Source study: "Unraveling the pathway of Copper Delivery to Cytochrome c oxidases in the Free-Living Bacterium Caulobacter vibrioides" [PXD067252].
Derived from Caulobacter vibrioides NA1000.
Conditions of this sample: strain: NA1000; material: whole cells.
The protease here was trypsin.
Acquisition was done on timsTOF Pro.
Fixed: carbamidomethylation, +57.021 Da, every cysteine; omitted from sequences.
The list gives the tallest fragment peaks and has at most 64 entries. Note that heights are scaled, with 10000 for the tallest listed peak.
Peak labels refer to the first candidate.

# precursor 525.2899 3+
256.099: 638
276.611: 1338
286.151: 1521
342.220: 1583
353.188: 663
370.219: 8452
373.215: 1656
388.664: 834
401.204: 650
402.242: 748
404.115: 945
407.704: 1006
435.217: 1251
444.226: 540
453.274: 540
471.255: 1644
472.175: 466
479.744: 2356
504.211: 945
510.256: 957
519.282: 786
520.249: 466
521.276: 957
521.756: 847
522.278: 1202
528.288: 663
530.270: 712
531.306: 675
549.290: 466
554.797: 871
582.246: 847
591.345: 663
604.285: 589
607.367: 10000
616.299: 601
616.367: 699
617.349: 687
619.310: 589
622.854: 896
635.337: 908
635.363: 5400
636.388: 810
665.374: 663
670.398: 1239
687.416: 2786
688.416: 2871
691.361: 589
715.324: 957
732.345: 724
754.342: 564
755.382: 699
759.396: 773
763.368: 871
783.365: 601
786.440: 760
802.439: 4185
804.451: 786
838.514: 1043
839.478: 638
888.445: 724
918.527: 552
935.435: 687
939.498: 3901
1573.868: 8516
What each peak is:
y3 402.242
y5 616.367
y6 687.416
y7 802.439
y8 939.498
b4 370.219
b7 635.363
b9²⁺ 444.226
b10²⁺ 479.744
b11²⁺ 530.270
y2-NH3 286.151
b4-NH3 353.188
b7-H2O 617.349
b8-NH3 755.382
b9-H2O²⁺ 435.217
b11-NH3²⁺ 521.756
b14-H2O²⁺ 691.361
a7 607.367
prec-H2O³⁺ 519.282
internal DATL 401.204
Call: RAAAPPAHDATLVQR
Estimated probability: 99%
PTMs: none; Formula: C67H112N24O20; Monoisotopic mass: 1572.8485 Da; Error: -0.4 ppm; Intensity explained: 50%; Bonds covered: 7 of 14; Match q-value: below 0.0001; Source protein: AtzE family amidohydrolase (CCNA_02696, A0A0H3CAH9); Location: 95-109; Organism: Caulobacter vibrioides